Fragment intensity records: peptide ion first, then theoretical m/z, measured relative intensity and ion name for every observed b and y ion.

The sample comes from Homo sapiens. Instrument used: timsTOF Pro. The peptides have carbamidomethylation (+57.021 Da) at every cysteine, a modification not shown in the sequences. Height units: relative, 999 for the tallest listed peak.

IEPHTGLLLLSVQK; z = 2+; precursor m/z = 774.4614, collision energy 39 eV
243.134 879 [b2], 275.171 999 [y2], 374.240 839 [y3], 461.272 599 [y4], 477.246 853 [b4]
574.356 559 [y5], 578.293 546 [b5], 635.315 679 [b6], 687.440 679 [y6], 748.399 653 [b7]
800.524 706 [y7], 861.483 586 [b8], 970.630 146 [y9], 974.567 706 [b9], 1071.677 493 [y10]
1174.683 493 [b11]

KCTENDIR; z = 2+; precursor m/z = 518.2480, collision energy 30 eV
288.203 644 [y2], 289.133 983 [b2], 403.230 999 [y3], 517.273 548 [y4], 519.223 193 [b4]
646.315 338 [y5], 747.363 951 [y6], 748.293 725 [b6], 907.394 644 [y7]

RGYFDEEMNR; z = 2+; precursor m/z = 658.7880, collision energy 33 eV
289.162 161 [y2], 377.193 435 [b3], 420.202 660 [y3], 524.262 854 [b4], 549.245 338 [y4]
639.289 999 [b5], 678.288 403 [y5], 768.331 322 [b6], 793.315 161 [y6], 897.374 983 [b7]
940.383 806 [y7], 1028.414 161 [b8], 1103.446 161 [y8], 1160.468 419 [y9]

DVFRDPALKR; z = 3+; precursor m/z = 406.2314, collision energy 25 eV
215.103 365 [b2], 244.171 219 [y4 2+], 292.698 638 [y5 2+], 303.214 310 [y2], 317.153 233 [b5 2+]
362.171 259 [b3], 416.298 635 [y3], 428.262 270 [y7 2+], 487.335 729 [y4], 501.796 999 [y8 2+]
518.272 343 [b4], 551.330 157 [y9 2+], 584.388 387 [y5], 633.299 981 [b5], 699.415 190 [y6]
730.352 200 [b6], 801.389 208 [b7]